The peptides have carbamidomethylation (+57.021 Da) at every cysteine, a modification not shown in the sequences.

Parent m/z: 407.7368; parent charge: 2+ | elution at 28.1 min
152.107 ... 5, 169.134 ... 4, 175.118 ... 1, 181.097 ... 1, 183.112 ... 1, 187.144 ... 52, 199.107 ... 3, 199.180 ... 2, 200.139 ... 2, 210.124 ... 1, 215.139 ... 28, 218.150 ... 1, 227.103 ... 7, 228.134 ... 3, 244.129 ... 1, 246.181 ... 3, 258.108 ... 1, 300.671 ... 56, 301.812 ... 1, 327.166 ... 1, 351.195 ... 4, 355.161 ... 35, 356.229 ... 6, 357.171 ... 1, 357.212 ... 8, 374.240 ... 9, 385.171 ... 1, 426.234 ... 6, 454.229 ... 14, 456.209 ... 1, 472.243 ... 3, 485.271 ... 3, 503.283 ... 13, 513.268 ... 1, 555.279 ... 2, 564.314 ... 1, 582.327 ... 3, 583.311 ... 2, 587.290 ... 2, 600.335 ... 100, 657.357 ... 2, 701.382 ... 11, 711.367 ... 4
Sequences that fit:
- ITPEQVK, high
Theoretical neutral mass: 813.4596 Da
Mass error: -0.7 ppm
Explained intensity: 90%
Backbone bonds with an ion: 5 of 6
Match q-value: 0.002
Neutral mass: 813.459 Da
Specificity: one end was not made by the enzyme
Explained peaks: 246.181 -> y2 +VK, 374.240 -> y3 +Q, 503.283 -> y4 +E, 600.335 -> y5 +P, 300.671 -> y5++, 701.382 -> y6 +T, 351.195 -> y6++, 215.139 -> b2 +IT, 356.229 -> y3-H2O, 357.212 -> y3-NH3, 485.271 -> y4-H2O, 582.327 -> y5-H2O, 583.311 -> y5-NH3, 187.144 -> a2, 181.097 -> internal-TP-H2O, 199.107 -> internal-TP, 200.139 -> internal-QV-CO, 227.103 -> internal-PE, 228.134 -> internal-QV, 258.108 -> internal-EQ, 355.161 -> internal-PEQ, 454.229 -> internal-PEQV, 456.209 -> internal-TPEQ

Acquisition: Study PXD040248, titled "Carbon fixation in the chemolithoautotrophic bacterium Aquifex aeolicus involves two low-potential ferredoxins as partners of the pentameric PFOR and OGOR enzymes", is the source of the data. Organism: Aquifex aeolicus. Experimental condition: strain: VF5; material: cells; medium: SME mineral medium with thiosulfate under H2/CO2; time: late exponential phase; extract: total protein extract (5% SDS), S-Trap digestion. Digestion enzyme: trypsin. MS instrument: Q Exactive | fragmentation: HCD.